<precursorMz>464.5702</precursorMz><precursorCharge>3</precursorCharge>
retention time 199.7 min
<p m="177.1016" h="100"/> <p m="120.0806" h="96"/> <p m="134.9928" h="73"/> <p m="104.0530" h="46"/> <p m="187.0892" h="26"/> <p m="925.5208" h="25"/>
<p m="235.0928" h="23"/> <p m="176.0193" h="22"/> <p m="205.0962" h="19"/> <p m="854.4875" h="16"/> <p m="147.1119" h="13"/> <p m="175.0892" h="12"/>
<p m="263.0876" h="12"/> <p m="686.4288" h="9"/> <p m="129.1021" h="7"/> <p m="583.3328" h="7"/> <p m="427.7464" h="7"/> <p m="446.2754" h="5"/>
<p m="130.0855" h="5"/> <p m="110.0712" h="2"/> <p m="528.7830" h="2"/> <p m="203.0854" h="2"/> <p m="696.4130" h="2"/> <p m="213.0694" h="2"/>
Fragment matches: 147.1119 is y1 | 446.2754 is y3 | 583.3328 is y4 | 696.4130 is y5 | 854.4875 is y7 | 427.7464 is y7 2+ | 925.5208 is y8 | 528.7830 is y9 2+ | 205.0962 is b2 | 129.1021 is y1-H2O | 130.0855 is y1-NH3 | 177.1016 is a2 | 175.0892 is internal MA-CO | 203.0854 is internal MA | 235.0928 is internal MM-CO | 263.0876 is internal MM | 104.0530 is M immonium | 110.0712 is H immonium | 120.0806 is F immonium
Likeliest peptide: GFMMASALHWLK
Estimated confidence: 99%
Other candidates: n/a
Matched intensity: 75% | Backbone bonds with an ion: 8 of 11 | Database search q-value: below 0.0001 | Precursor neutral mass: 1390.689 Da

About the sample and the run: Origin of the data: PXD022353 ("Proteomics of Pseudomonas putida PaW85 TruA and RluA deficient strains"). The origin of the sample is Pseudomonas putida KT2440. The sample: strain: PaW85 (KT2440 isogenic); material: whole cells; genotype: rluA deletion; medium: M9 glucose + casamino acids; time: mid-log phase. The proteins were cleaved with trypsin. Measured on LTQ Orbitrap XL.